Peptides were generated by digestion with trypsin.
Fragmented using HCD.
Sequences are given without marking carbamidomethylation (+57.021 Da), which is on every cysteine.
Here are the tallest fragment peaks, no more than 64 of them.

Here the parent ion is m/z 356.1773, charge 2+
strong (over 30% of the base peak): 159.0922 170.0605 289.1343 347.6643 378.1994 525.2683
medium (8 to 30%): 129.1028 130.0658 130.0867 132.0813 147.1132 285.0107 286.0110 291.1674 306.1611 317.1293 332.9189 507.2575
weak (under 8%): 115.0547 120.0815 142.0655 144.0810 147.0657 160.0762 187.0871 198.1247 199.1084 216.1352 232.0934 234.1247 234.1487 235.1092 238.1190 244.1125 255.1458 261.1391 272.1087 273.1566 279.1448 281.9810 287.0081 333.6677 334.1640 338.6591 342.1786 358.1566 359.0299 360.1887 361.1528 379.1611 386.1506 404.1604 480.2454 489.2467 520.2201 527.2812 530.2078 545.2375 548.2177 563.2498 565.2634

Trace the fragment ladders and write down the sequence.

The neutral mass calculated from the precursor m/z 356.1773 and charge 2+ is 710.340 Da.

y ladder, starting at 19.018 for water plus a proton, read from the C-terminus:
y1 147.1132: +128.0954 = K
y2 234.1487: +87.0355 = S
y3 291.1674: +57.0187 = G
y4 378.1994: +87.0320 = S
y5 525.2683: +147.0689 = F
Last y -> MH+ (whole peptide): 186.08 = W

The matching peptide is WFSGSK; 710.339 Da is its calculated mass.

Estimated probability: 99%
Peak identities: 147.1132 = y1 | 234.1487 = y2 | 291.1674 = y3 | 378.1994 = y4 | 525.2683 = y5 | 129.1028 = y1-H2O | 130.0867 = y1-NH3 | 216.1352 = y2-H2O | 273.1566 = y3-H2O | 360.1887 = y4-H2O | 507.2575 = y5-H2O | 306.1611 = a2 | 347.6643 = parent-NH3++ | 232.0934 = internal-SGS | 235.1092 = internal-FS | 379.1611 = internal-FSGS | 120.0815 = imm F | 159.0922 = imm W